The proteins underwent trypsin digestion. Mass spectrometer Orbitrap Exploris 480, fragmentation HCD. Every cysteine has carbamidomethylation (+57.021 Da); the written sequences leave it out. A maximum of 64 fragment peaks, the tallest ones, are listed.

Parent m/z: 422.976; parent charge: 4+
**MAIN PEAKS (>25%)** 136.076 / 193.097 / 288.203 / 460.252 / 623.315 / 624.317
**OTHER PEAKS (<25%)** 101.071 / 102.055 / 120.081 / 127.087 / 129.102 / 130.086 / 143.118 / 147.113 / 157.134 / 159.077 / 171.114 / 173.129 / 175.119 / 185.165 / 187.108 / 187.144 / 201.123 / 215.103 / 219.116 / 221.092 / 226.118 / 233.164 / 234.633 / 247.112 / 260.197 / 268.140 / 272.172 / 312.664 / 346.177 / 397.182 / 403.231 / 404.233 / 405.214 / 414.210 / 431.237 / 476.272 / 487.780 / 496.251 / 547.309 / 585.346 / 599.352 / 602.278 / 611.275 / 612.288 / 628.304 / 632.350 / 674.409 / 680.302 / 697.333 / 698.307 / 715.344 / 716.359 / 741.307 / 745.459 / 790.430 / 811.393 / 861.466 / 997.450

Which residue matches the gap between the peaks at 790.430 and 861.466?
Difference 71.036, in line with alanine (A) (residue mass 71.037).

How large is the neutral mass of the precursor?
It comes to 1687.875 Da, via (m/z − 1.00728) × 4.

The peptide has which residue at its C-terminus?
Lysine (K).

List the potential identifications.
QREVDSLADKASEIK (0.99)

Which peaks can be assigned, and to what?
m/z 147.113: y(1)+
m/z 260.197: y(2)+
m/z 476.272: y(4)+
m/z 547.309: y(5)+
m/z 790.430: y(7)+
m/z 861.466: y(8)+
m/z 431.237: y(8)++
m/z 487.780: y(9)++
m/z 414.210: b(3)+
m/z 628.304: b(5)+
m/z 405.214: b(11)+++
m/z 129.102: y(1)-H2O+
m/z 130.086: y(1)-NH3+
m/z 268.140: b(2)-NH3+
m/z 397.182: b(3)-NH3+
m/z 496.251: b(4)-NH3+
m/z 611.275: b(5)-NH3+
m/z 697.333: b(6)-H2O+
m/z 698.307: b(6)-NH3+
m/z 811.393: b(7)-NH3+
m/z 997.450: b(9)-NH3+
m/z 101.071: a(1)+
m/z 102.055: imm. E

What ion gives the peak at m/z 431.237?
Ion: y(8)++. m/z: 431.237. Corresponds to the last 8 residues (ADKASEIK), charge 2+.

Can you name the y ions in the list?
y1, y2, y4, y5, y7, y8 and y9.